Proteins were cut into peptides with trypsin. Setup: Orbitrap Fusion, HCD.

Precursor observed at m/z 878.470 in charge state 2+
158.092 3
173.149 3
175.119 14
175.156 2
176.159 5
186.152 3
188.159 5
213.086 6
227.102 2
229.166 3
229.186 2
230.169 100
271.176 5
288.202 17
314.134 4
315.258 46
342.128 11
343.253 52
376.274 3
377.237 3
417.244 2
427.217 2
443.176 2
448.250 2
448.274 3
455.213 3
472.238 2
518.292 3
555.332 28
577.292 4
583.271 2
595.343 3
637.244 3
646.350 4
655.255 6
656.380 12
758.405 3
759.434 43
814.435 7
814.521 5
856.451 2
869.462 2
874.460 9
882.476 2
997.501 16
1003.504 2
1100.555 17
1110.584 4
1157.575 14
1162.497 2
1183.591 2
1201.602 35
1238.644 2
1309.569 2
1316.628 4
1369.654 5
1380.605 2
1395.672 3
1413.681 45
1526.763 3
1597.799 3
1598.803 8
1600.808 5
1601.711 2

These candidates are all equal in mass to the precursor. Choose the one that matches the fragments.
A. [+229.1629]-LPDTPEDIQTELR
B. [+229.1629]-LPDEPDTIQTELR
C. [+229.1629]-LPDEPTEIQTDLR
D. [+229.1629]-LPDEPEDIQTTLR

[+229.1629]-LPDTPEDIQTELR, option A.

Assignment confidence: confident
Peak annotations:
y1-NH3	158.09
y1	175.12
internal PD	213.09
internal PE	227.10
intact tag	230.17
y2-NH3	271.18
y2	288.20
internal PDT	314.13
a1	315.26
internal PED	342.13
b1	343.25
y3	417.24
internal DTPE	443.18
internal PEDI	455.21
internal IQTE	472.24
y4	518.29
b3	555.33
internal PEDIQ	583.27
y5	646.35
internal PDTPED	655.26
b4	656.38
y6	759.43
y7-H2O	856.45
parent-H2O++	869.46
y7	874.46
b6	882.48
b7	997.50
y8	1003.50
y9	1100.56
b8	1110.58
y10-H2O	1183.59
y10	1201.60
b9	1238.64
y11	1316.63
y12-H2O	1395.67
y12	1413.68